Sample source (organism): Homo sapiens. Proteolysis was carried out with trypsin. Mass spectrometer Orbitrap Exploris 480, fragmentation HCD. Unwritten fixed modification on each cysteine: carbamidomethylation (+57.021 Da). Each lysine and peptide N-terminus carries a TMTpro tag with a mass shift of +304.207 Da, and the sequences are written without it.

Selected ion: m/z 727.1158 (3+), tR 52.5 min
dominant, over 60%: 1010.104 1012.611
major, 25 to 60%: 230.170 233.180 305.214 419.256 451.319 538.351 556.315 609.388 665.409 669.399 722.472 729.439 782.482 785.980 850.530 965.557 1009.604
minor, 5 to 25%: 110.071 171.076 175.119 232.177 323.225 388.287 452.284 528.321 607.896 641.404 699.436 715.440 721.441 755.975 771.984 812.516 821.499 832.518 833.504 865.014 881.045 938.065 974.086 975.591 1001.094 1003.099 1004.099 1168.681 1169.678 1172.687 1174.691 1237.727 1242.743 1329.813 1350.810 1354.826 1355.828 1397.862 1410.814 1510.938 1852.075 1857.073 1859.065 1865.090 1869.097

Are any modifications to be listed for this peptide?
No reportable modification.

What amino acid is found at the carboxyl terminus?
K = lysine.

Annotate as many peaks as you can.
451.319 = y1, 538.351 = y2, 609.388 = y3, 722.472 = y4, 850.530 = y5, 965.557 = y6, 1397.862 = y7, 699.436 = y7++, 1510.938 = y8, 755.975 = y8++, 812.516 = y9++, 881.045 = y10++, 419.256 = b1, 556.315 = b2, 669.399 = b3, 782.482 = b4, 607.896 = b5++, 1329.813 = b6, 665.409 = b6++, 729.439 = b7++, 785.980 = b8++, 821.499 = b9++, 865.014 = b10++, 832.518 = y5-H2O, 833.504 = y5-NH3, 528.321 = a2, 641.404 = a3, 721.441 = precursor-NH3+++, 110.071 = imm. H, 305.214 = intact tag

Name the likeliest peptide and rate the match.
NHIIKDQLASK
Est. probability: 0.99